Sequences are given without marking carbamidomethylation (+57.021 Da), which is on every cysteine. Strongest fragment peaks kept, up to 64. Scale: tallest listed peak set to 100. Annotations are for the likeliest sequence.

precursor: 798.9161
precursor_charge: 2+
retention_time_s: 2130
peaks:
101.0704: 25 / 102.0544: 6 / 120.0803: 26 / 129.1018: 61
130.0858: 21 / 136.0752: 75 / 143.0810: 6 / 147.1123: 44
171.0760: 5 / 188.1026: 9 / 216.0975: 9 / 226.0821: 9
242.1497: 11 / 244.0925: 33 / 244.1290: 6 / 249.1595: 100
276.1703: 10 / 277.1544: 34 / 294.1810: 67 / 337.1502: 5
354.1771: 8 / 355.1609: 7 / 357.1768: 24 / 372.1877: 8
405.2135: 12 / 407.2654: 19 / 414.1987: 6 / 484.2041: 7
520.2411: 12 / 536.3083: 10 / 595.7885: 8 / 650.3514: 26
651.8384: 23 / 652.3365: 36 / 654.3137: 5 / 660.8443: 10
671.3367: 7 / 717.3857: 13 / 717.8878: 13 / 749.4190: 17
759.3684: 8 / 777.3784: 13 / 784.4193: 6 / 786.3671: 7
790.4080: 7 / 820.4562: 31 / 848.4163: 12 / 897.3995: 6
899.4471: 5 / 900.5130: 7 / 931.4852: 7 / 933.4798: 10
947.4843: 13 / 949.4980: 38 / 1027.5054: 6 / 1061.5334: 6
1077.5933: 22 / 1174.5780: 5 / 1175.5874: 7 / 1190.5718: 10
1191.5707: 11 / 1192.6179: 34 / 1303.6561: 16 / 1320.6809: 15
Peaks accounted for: 147.1123 = y1, 294.1810 = y2, 407.2654 = y3, 536.3083 = y4, 650.3514 = y5, 749.4190 = y6, 820.4562 = y7, 949.4980 = y8, 1077.5933 = y9, 1192.6179 = y10, 1320.6809 = y11, 660.8443 = y11^2, 717.3857 = y12^2, 277.1544 = b2, 405.2135 = b3, 520.2411 = b4, 777.3784 = b6, 848.4163 = b7, 947.4843 = b8, 1061.5334 = b9, 1190.5718 = b10, 595.7885 = b10^2, 1303.6561 = b11, 652.3365 = b11^2, 129.1018 = y1-H2O, 130.0858 = y1-NH3, 276.1703 = y2-H2O, 931.4852 = y8-H2O, 1175.5874 = y10-NH3, 651.8384 = y11-H2O^2, 759.3684 = b6-H2O, 249.1595 = a2, 790.4080 = precursor-NH3^2, 216.0975 = int(QD-CO), 242.1497 = int(LQ), 244.0925 = int(QD), 244.1290 = int(DK), 357.1768 = int(LQD), 372.1877 = int(QDK), 414.1987 = int(EAVN), 101.0704 = imm Q, 102.0544 = imm E, 120.0803 = imm F, 136.0752 = imm Y, 717.8878 = y12^2 isotope, 1191.5707 = b10 isotope
Top candidate: YLQDKEAVNELFK, probability 0.99
PTMs: none; Calculated monoisotopic mass: 1595.8195 Da; Mass error: -1.2 ppm; Bond coverage: 12 of 12; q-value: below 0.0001; From protein: Large ribosomal subunit protein bL17 (rplQ, A0A2D3L617); Position in protein: 69-81; Organism: Prevotella intermedia; Precursor neutral mass: 1595.818 Da; Residues whose order the peaks leave open: none

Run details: Derived from Prevotella intermedia ATCC 25611 = DSM 20706. Sample details: strain: ATCC 25611; medium: brain-heart infusion and tryptic soy broth with hemin, vitamin K and cysteine; time: 24 h growth. The protein sample was treated with trypsin for digestion. Instrument used: Orbitrap Fusion Lumos.